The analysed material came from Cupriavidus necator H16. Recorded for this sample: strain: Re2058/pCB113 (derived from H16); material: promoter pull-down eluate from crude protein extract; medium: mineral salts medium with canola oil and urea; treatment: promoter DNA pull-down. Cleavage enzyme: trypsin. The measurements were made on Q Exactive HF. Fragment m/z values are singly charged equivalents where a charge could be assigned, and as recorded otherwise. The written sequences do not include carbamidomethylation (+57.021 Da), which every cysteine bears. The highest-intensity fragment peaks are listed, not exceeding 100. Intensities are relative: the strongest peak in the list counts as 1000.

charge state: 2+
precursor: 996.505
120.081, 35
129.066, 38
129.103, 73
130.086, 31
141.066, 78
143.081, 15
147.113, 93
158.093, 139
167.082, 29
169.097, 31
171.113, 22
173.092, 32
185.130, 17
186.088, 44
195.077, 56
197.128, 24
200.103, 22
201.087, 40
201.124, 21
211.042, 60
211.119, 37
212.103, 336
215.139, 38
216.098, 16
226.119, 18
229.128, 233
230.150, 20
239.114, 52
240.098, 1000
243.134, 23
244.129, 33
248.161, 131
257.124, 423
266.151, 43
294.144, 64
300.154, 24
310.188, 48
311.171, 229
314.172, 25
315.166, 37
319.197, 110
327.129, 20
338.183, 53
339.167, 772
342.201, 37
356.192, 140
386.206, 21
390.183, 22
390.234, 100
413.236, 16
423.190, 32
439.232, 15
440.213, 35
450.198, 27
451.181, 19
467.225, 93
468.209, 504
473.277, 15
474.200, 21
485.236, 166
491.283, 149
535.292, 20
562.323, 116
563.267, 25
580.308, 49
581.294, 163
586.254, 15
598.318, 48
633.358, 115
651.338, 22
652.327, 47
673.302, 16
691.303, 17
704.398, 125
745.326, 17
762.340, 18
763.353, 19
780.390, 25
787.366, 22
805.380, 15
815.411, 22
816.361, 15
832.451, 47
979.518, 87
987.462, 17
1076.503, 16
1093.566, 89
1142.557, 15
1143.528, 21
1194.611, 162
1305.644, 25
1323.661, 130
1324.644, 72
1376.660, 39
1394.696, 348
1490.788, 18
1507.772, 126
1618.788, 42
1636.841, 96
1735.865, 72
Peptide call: unassigned